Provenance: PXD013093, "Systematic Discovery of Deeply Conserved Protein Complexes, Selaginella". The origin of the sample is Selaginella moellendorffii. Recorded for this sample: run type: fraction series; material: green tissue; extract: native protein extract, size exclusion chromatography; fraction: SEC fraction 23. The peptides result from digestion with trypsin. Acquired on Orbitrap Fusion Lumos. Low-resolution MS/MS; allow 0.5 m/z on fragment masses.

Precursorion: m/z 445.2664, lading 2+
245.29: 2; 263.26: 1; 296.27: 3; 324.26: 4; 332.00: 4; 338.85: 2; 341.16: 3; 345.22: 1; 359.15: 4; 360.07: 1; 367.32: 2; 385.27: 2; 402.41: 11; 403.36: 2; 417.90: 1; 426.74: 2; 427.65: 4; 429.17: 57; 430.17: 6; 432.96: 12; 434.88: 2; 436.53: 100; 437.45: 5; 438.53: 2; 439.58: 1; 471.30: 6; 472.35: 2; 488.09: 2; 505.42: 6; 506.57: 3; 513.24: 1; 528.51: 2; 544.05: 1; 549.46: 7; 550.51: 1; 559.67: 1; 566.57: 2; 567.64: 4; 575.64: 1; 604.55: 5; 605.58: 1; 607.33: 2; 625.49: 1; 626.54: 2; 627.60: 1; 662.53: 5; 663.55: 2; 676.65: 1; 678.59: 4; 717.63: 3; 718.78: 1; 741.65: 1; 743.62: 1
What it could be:
#1 QVLFGGLR: 95%
Modified residues: none; Theoretical neutral mass: 888.5181 Da; Measured neutral mass: 888.518 Da; Order taken from the database: Q1-V2, G5-R8
Fragment assignments: 324.26 (b3-NH3); 402.41 (y4); 403.36 (y4 iso1); 436.53 (precursor-H2O++); 471.30 (b4-NH3); 472.35 (b4-NH3 iso1); 549.46 (y5); 550.51 (y5 iso1); 662.53 (y6); 663.55 (y6 iso1)